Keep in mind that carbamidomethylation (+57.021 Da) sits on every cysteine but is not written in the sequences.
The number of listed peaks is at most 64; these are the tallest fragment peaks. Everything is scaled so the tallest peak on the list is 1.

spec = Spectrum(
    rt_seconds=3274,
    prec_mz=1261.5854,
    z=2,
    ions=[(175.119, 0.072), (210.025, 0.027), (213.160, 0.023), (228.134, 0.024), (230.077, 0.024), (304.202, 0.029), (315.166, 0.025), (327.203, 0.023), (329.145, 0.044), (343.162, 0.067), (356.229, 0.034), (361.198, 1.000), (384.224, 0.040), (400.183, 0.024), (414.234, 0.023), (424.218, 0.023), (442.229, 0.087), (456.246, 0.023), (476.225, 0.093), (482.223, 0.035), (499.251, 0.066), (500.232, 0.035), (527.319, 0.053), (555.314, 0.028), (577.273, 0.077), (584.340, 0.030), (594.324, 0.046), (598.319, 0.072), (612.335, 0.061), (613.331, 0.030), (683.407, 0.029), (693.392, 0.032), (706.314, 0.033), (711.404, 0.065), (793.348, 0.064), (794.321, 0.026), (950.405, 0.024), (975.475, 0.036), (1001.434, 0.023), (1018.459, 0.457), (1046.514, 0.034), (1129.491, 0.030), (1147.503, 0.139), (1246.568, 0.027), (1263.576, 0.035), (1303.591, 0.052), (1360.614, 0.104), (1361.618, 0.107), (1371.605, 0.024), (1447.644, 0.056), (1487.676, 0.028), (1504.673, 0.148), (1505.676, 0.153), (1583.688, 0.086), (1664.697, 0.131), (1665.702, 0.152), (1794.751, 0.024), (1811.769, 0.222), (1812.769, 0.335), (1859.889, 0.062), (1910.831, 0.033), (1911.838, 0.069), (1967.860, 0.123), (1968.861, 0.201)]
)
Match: VLDGGIGVFCGSGGVEPQSETN[Deamidated]WR, very high
Modified residues: deamidation on N22
Calculated monoisotopic mass: 2521.1544 Da
Mass error: +0.8 ppm
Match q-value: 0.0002
Protein match: Elongation factor G 1 (fusA, P28371)
Taxon: Synechocystis sp.
Precursor neutral mass: 2521.156 Da
Peak assignments: y1 +R (175.119), y2 +W (361.198), y3 +N[Deamidated] (476.225), y4 +T (577.273), y5 +E (706.314), y6 +S (793.348), y8 +PQ (1018.459), y9 +E (1147.503), y10 +V (1246.568), y11 +G (1303.591), y12 +G (1360.614), y13 +S (1447.644), y14 +G (1504.673), y15 +C (1664.697), y16 +F (1811.769), y17 +V (1910.831), y18 +G (1967.860), b2 +VL (213.160), b5 +DGG (442.229), b6 +I (555.314), b7 +G (612.335), b8 +V (711.404), y8-NH3 (1001.434), y9-H2O (1129.491), y16-NH3 (1794.751), b5-H2O (424.218), b7-H2O (594.324), b8-H2O (693.392), a5 (414.234), a6 (527.319), a7 (584.340), a8 (683.407), internal-GGI (228.134), internal-DGG (230.077), internal-GIGV (327.203), internal-LDGG (343.162), y12 13C (1361.618), y14 13C (1505.676), y15 13C (1665.702), y16 13C (1812.769), y17 13C (1911.838), y18 13C (1968.861)

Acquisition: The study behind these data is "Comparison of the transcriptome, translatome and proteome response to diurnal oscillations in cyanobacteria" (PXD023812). Taxonomy: Synechocystis sp. PCC 6803 substr. GT-I. Bead-beating lysis in 8 M urea/TEAB, DTT/CAA reduction-alkylation, Lys-C then trypsin digestion, C18 Sep-Pak cleanup; nanoLC on 50 cm C18 column, 90 min gradient, Q Exactive HF data-dependent Top 8 acquisition. Conditions of this sample: strain: PCC 6803 substrain GT-I; material: cells; medium: BG-11; setting: turbidostat photobioreactor, artificial day-night light regime, 7% CO2. For digestion, trypsin was used. Instrument and fragmentation method: Q Exactive HF, HCD.